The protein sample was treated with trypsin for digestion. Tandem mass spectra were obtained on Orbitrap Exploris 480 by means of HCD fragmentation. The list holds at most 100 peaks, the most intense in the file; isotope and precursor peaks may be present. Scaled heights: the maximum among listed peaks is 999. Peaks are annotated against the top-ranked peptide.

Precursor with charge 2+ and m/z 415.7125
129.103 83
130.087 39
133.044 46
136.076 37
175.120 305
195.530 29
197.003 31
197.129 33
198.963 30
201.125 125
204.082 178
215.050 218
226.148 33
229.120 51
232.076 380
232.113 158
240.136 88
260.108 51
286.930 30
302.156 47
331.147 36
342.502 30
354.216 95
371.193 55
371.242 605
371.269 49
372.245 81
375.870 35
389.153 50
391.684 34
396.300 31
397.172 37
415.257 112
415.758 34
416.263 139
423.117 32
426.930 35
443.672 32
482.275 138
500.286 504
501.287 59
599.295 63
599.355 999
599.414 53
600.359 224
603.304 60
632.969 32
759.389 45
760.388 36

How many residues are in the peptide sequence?
The peptide is 7 residues long.

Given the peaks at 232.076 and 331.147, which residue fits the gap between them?
Delta = 99.071; match: valine (V) (residue mass 99.068).

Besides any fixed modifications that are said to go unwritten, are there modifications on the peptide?
Yes, the following: carbamidomethylation on C2.

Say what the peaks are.
175.120: y1; 371.242: y3; 500.286: y4; 599.355: y5; 759.389: y6; 232.076: b2; 331.147: b3; 354.216: y3-17; 482.275: y4-18; 371.193: y6-18^2; 204.082: a2; 197.129: int. PV; 201.125: int. VE-28; 229.120: int. VE; 232.113: int. C(+57.02)V-28; 260.108: int. C(+57.02)V; 389.153: int. C(+57.02)VE; 133.044: immonium C(cam); 372.245: y3 13C; 501.287: y4 13C; 600.359: y5 13C; 760.388: y6 13C

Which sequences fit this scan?
AC(+57.02)VEPVR
Conf.: confident

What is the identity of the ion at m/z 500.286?
m/z 500.286 is identified as y4, representing the last 4 residues (EPVR), charge 1+.